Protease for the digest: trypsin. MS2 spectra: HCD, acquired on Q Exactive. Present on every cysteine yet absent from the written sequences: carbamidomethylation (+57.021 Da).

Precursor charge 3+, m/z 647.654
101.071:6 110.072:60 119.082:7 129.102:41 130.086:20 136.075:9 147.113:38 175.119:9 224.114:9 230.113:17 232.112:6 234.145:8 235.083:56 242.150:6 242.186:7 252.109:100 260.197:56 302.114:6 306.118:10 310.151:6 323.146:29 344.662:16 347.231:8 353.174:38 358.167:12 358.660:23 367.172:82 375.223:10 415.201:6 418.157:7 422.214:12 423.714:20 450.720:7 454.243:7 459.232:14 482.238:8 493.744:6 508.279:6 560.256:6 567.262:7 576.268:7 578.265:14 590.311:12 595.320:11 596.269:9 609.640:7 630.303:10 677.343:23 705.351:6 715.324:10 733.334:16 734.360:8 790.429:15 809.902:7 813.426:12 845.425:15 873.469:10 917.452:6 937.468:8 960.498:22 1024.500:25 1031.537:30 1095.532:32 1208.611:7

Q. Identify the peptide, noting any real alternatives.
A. NHAVSSHIASM[+15.9949]LSSQDLK (99%)

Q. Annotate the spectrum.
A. 101.071 Q immonium | 110.072 H immonium | 129.102 y1-H2O | 130.086 y1-NH3 | 147.113 y1 | 224.114 a2 | 235.083 b2-NH3 | 242.186 y2-H2O | 252.109 b2 | 260.197 y2 | 306.118 b3-NH3 | 323.146 b3 | 358.167 b7-H2O^2+ | 358.660 b7-NH3^2+ | 367.172 b7^2+ | 375.223 y3 | 415.201 b8-NH3^2+ | 418.157 internal SSQD | 422.214 b4 | 423.714 b8^2+ | 450.720 b9-NH3^2+ | 459.232 b9^2+ | 493.744 b10-H2O^2+ | 567.262 b11-H2O^2+ | 576.268 b11^2+ | 578.265 b6-H2O | 590.311 y5 | 609.640 y17^3+ | 677.343 y6 | 715.324 b7-H2O | 733.334 b7 | 790.429 y7 | 809.902 y15^2+ | 813.426 y16-CH4SO^2+ | 845.425 y16^2+ | 873.469 y8-CH4SO | 917.452 b9 | 937.468 y8 | 960.498 y9-CH4SO | 1024.500 y9 | 1031.537 y10-CH4SO | 1095.532 y10 | 1208.611 y11